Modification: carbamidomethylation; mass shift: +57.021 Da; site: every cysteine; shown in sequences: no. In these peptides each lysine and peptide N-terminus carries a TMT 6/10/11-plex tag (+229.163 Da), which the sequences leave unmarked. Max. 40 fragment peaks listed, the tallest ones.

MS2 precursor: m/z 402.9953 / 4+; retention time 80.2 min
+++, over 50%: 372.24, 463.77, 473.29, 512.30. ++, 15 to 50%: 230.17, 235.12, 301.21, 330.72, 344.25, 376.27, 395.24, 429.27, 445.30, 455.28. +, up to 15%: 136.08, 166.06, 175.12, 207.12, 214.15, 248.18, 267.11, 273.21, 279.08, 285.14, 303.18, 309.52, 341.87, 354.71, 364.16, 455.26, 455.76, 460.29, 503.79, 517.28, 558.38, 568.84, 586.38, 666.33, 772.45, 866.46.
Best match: AATLPHEQRK (0.99)
Mods: only the fixed ones
Chemical formula: C65[13C]8H123N19[15N]2O19
Precursor error: +0.5 ppm
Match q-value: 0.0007
Protein: Alpha- and gamma-adaptin-binding protein p34 (AAGAB, Q6PD74)
Taxon: Homo sapiens
Identified fragments: [(207.12, "int. PH-28"), (230.17, "intact tag"), (235.12, "int. PH"), (267.11, "int. HE"), (273.21, "a1"), (301.21, "b1"), (309.52, "y5^3+"), (330.72, "y3^2+"), (341.87, "y6^3+"), (344.25, "a2"), (364.16, "int. PHE"), (372.24, "b2"), (376.27, "y1"), (395.24, "y4^2+"), (445.30, "a3"), (455.26, "y5-17^2+"), (455.28, "b3-18"), (455.76, "y5-17^2+ isotope"), (463.77, "y5^2+"), (473.29, "b3"), (503.79, "y6-17^2+"), (512.30, "y6^2+"), (558.38, "a4"), (568.84, "y7^2+"), (586.38, "b4"), (772.45, "y4-17")]

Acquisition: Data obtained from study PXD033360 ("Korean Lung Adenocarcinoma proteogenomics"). In terms of species, the sample is from Homo sapiens. Sample conditions: material: lung tissue; clinical group: never-smoker lung adenocarcinoma without EGFR or ALK alteration; extract: tryptic peptides, high-pH reversed-phase fraction, global proteome; fraction: 22. Protein cleavage by trypsin. These are HCD spectra acquired on Q Exactive.